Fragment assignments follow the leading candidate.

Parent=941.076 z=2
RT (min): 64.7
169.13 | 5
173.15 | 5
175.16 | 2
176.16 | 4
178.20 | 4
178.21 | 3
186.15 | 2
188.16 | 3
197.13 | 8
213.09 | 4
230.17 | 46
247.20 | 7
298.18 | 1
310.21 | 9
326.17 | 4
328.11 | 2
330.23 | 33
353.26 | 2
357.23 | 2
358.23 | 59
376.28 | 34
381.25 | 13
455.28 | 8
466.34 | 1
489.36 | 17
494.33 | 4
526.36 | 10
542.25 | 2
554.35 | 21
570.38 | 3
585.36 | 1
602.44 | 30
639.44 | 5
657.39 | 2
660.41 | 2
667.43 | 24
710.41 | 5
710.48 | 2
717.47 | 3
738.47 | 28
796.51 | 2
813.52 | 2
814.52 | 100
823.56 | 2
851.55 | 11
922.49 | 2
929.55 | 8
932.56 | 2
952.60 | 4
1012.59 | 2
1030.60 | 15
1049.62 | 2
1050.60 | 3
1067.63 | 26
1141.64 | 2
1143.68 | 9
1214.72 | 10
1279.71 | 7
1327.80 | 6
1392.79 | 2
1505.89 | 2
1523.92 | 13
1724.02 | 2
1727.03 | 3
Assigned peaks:
376.28 → y1 +K[TMT6plex]
489.36 → y2 +I
602.44 → y3 +I
717.47 → y4 +D
814.52 → y5 +P
929.55 → y6 +D
1030.60 → y7 +T
1143.68 → y8 +I
1214.72 → y9 +A
1327.80 → y10 +L
1523.92 → y12 +PV
358.23 → b1 +[TMT6plex]-Q
455.28 → b2 +P
554.35 → b3 +V
667.43 → b4 +L
738.47 → b5 +A
851.55 → b6 +I
952.60 → b7 +T
1067.63 → b8 +D
1279.71 → b10 +PD
1392.79 → b11 +I
796.51 → y5-H2O
1012.59 → y7-H2O
1049.62 → b8-H2O
1050.60 → b8-NH3
330.23 → a1
526.36 → a3
639.44 → a4
710.48 → a5
823.56 → a6
932.56 → precursor-NH3++
169.13 → int. PV-CO
197.13 → int. PV
213.09 → int. DP
310.21 → int. PVL
326.17 → int. PDI
328.11 → int. DPD
381.25 → int. PVLA
494.33 → int. PVLAI
230.17 → cleaved tag
Suggested sequence: [TMT6plex]-QPVLAITDPDIIK[TMT6plex]
How sure: confident
Other possibilities: none close
Modified residues: a TMT 6/10/11-plex tag on the N-terminus and a TMT 6/10/11-plex tag on K13 | Cleavages seen: 12 of 12 | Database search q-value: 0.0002 | Species: Mus musculus | Precursor neutral mass: 1880.137 Da | Order not shown by the fragments: none

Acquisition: The biological source of the sample is Mus musculus. Conditions of this sample: run type: fraction series; material: liver; genotype: Hlcs floxed; time: 24 h fasted; tmt mix: eGFP-injected control and iCre-injected Hlcs liver knockout; fraction: 5. Enzymatic digestion was performed using trypsin. Data were collected with HCD fragmentation on Orbitrap Fusion Lumos.